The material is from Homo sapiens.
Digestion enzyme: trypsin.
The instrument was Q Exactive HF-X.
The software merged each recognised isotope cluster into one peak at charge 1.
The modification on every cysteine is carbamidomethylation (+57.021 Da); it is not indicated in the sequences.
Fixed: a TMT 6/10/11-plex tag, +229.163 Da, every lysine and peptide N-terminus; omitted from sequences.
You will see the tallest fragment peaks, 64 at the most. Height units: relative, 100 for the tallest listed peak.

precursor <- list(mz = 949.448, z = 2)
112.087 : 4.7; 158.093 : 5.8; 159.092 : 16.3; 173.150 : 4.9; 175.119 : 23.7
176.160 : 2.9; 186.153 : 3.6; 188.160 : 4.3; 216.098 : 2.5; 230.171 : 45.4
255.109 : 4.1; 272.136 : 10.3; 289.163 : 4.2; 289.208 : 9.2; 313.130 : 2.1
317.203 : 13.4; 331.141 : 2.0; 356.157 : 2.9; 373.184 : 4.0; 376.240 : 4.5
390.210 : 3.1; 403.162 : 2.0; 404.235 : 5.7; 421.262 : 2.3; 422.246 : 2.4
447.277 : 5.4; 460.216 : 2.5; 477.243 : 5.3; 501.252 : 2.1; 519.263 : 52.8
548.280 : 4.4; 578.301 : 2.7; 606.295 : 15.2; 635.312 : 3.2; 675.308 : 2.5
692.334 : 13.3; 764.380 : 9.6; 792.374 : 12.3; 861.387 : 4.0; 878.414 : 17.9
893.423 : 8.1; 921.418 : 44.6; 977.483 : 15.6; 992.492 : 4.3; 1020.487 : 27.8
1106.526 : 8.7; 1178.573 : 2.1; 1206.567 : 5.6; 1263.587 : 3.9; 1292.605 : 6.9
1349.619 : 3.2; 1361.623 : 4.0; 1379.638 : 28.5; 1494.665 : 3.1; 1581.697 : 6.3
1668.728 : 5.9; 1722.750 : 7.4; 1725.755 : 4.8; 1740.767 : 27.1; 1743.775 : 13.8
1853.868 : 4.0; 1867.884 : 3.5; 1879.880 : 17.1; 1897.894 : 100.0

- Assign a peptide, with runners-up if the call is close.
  {"SSDSWEVWGSASTNR": 0.99}

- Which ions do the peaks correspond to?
  175.119: y1
289.163: y2
390.210: y3
477.243: y4
548.280: y5
635.312: y6
692.334: y7
878.414: y8
977.483: y9
1106.526: y10
1292.605: y11
1379.638: y12
1494.665: y13
1581.697: y14
317.203: b1
404.235: b2
519.263: b3
606.295: b4
792.374: b5
921.418: b6
1020.487: b7
1206.567: b8
1263.587: b9
158.093: y1-NH3
272.136: y2-NH3
373.184: y3-NH3
460.216: y4-NH3
675.308: y7-NH3
861.387: y8-NH3
1361.623: y12-H2O
501.252: b3-H2O
289.208: a1
376.240: a2
578.301: a4
764.380: a5
893.423: a6
992.492: a7
1178.573: a8
1897.894: precursor
216.098: int. TN
313.130: int. WGS-H2O
331.141: int. WGS
403.162: int. SWE
112.087: Imm-R-NH3
159.092: Imm-W
230.171: whole tag

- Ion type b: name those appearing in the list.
  b1, b2, b3, b4, b5, b6, b7, b8 and b9.

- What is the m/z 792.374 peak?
  m/z 792.374 is due to b5, that is, the first 5 residues (SSDSW), charge 1+.

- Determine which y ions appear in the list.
  y1, y2, y3, y4, y5, y6, y7, y8, y9, y10, y11, y12, y13 and y14.